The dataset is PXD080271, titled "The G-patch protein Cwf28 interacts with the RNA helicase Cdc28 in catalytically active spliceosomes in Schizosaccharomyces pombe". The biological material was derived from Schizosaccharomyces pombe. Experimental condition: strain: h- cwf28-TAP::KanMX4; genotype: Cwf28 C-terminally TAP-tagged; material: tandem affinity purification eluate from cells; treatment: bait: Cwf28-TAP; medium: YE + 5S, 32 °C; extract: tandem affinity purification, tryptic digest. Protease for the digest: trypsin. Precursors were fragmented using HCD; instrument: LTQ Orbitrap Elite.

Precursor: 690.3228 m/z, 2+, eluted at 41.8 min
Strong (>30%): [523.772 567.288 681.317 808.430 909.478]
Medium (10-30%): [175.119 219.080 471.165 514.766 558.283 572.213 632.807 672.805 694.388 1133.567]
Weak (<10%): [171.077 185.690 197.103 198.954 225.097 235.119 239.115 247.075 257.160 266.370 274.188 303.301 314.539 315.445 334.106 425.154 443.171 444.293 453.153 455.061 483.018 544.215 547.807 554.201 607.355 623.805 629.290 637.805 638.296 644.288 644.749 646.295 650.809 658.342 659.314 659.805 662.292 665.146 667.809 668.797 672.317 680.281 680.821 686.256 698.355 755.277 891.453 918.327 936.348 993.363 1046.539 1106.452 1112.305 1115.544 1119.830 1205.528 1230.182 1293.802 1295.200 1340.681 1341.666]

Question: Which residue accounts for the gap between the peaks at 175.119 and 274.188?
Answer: Observed difference: 99.069. Matching residue: valine (V). Residue mass: 99.068.

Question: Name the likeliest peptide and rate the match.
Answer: DMSHTNSYGLVR
Estimated confidence: 0.99

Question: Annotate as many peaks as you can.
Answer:
- y1, 175.119
- internal SH-CO, 197.103
- a2, 219.080
- internal SH, 225.097
- internal HT, 239.115
- b2, 247.075
- y2-NH3, 257.160
- y2, 274.188
- b3, 334.106
- a4, 443.171
- y4, 444.293
- b4-H2O, 453.153
- b4, 471.165
- y9-H2O²⁺, 514.766
- y9²⁺, 523.772
- a5, 544.215
- b5-H2O, 554.201
- y10-H2O²⁺, 558.283
- y10²⁺, 567.288
- b5, 572.213
- y5, 607.355
- y11-H2O²⁺, 623.805
- y11²⁺, 632.807
- p-H2O²⁺, 681.317
- b6, 686.256
- y6, 694.388
- b7-H2O, 755.277
- y7, 808.430
- y8, 909.478
- b8, 936.348
- b9, 993.363
- y9, 1046.539
- b10, 1106.452
- y10, 1133.567
- b11, 1205.528